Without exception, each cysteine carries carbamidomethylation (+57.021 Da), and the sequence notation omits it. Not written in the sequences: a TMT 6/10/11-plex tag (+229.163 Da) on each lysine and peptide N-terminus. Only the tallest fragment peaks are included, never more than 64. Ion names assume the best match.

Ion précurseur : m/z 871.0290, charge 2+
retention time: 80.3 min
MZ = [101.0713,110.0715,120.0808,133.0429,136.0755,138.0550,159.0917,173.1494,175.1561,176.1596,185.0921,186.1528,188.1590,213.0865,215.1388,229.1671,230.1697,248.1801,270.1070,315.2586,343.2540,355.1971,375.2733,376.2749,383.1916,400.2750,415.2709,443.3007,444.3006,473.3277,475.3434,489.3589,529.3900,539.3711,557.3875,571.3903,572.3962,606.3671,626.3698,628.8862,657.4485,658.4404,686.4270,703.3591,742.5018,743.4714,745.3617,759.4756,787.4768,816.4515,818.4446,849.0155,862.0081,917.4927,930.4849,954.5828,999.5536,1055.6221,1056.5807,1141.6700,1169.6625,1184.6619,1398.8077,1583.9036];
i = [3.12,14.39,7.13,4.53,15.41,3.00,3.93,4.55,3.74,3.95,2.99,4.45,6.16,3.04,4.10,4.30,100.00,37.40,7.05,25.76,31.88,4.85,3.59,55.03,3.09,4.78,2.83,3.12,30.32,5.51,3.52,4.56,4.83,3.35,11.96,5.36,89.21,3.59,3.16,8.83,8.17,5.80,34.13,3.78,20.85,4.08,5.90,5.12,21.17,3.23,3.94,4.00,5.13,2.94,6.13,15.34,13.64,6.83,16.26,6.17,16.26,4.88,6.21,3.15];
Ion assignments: [(376.27, "y(1)"), (475.34, "y(2)"), (572.40, "y(3)"), (742.50, "y(5)"), (954.58, "y(7)"), (1055.62, "y(8)"), (1184.66, "y(9)"), (1398.81, "y(11)"), (343.25, "b(1)"), (444.30, "b(2)"), (557.39, "b(3)"), (686.43, "b(4)"), (787.48, "b(5)"), (999.55, "b(7)"), (1056.58, "b(8)"), (1169.66, "b(9)"), (539.37, "b(3)-H2O"), (315.26, "a(1)"), (529.39, "a(3)"), (759.48, "a(5)"), (1141.67, "a(9)"), (185.09, "internal PD-CO"), (213.09, "internal PD"), (215.14, "internal TI"), (270.11, "internal PDG"), (383.19, "internal PDGI"), (230.17, "cleaved tag")]
Top hit: ITIETPDGIPVK (prob. 0.99)
Elemental formula: C74[13C]8H139N15[15N]2O23 | Monoisotopic mass: 1740.0439 Da | Precursor mass error: -0.2 ppm | Matched intensity: 71% | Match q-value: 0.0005 | Taxon: Bos taurus | Neutral mass: 1740.043 Da | Specificity: one end was not made by the enzyme

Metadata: Sample organism: Bos taurus. Sample conditions: strain: Holstein; material: blood plasma. Cleaved with trypsin. Measurements were performed with Q Exactive Plus as the instrument.